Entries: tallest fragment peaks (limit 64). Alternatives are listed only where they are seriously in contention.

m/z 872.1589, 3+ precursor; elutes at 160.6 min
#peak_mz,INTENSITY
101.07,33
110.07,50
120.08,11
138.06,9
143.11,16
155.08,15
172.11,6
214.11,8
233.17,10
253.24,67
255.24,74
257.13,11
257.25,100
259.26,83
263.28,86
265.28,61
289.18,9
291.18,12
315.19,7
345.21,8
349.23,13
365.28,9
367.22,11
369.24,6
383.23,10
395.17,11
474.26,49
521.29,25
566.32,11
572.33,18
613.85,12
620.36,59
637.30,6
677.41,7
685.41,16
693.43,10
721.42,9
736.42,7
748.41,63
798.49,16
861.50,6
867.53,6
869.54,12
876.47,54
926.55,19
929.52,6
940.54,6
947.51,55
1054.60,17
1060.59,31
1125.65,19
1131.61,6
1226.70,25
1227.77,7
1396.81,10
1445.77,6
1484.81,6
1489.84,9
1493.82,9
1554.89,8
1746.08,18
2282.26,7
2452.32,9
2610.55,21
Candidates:
1) (tmtpro)-ESVQQAIASGITAQQIIHFLR (confidence 99%)
Modifications: a TMTpro tag on the N-terminus
Precursor mass error: -0.6 ppm
Backbone bonds with an ion: 15 of 20
Measured neutral mass: 2613.455 Da
Peak labels: b_4 748.41, b_3 620.36, b_6 947.51, b_5 876.47, imm H 110.07, imm Q 101.07, b_7 1060.59, b_2 521.29, y_10 1226.70, y_7 926.55, y_9 1125.65, y_4 572.33, y_8 1054.60, y_6 798.49, y_5 685.41, y_10^2 613.85, imm F 120.08, y_12 1396.81, b_12 1489.84, y_14 1554.89, y_16-NH3^2 861.50, b_8 1131.61

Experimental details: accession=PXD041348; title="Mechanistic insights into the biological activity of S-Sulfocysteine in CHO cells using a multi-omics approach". The sample analysed here came from Cricetulus griseus. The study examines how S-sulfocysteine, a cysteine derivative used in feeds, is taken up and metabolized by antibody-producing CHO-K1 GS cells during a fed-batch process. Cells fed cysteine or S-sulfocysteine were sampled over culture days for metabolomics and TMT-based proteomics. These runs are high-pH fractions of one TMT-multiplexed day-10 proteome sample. Experimental condition: run type: fraction series; strain: CHO-K1 GS; material: cells; extract: tryptic peptides, high pH reversed-phase fraction; fraction: fraction 4. Digestion: trypsin. Recorded on timsTOF Pro.